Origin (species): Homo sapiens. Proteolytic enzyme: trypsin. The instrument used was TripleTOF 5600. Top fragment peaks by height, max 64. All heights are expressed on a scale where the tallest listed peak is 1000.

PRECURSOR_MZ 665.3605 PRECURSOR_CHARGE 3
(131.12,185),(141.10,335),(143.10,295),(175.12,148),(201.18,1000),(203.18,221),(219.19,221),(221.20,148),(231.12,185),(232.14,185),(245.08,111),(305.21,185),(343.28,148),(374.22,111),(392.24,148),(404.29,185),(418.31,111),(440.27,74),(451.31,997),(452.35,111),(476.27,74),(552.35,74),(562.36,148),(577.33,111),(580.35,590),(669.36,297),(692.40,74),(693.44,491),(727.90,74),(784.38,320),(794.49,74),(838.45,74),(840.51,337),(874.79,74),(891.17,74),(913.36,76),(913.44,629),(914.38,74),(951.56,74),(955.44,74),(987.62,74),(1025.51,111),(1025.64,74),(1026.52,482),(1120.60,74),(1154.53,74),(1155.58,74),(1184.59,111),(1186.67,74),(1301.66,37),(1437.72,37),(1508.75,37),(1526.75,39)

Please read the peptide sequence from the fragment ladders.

Precursor record: m/z 665.3605 | charge 3+ | neutral mass 1993.060 Da.

From a start of water plus a proton (19.018), the y ions read from the C-terminal end:
y1 451.31: +432.29 = K(+304.21)
y2 580.35: +129.04 = E
y3 693.44: +113.09 = L/I
y4 840.51: +147.07 = F
Last y ion to whole peptide (MH+): 1153.56 = a stretch of undetermined residues

Series: b; read from: N-terminus; start: a proton (1.007):
b1 392.24: +391.23 = S with the terminal +304.21
b3 669.36: +277.12 = a gap that may be N + Y (this step gives no order)
b4 784.38: +115.02 = D
b6 1026.52: +242.14 = a gap that may be E + L/I (this step gives no order)
b8 1301.66: +275.14 = a gap that may be F + Q (this step gives no order)
Remainder from the last b ion to MH+ minus water: 674.40 = a stretch of undetermined residues

From b 1026.52, y 840.51 and the neutral mass: 128.04 = Q

That gives (+304.21)-S[gap 277.12]D[gap 242.14]QFLEK(+304.21); these steps do not settle the rest. L = Leu or Ile.

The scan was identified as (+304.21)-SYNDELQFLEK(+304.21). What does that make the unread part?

YN weighs 277.106, for the gap of 277.12.
EL weighs 242.127, for the gap of 242.14.
Whole peptide: calculated 1993.062 Da, measured 1993.060.

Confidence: secure
Peak assignments:
mz,ion
305.21,whole tag
392.24,b1
451.31,y1
476.27,y5-17^2
562.36,y2-18
580.35,y2
669.36,b3
693.44,y3
784.38,b4
840.51,y4
951.56,y5-17
1026.52,b6
1301.66,b8
1526.75,b10-17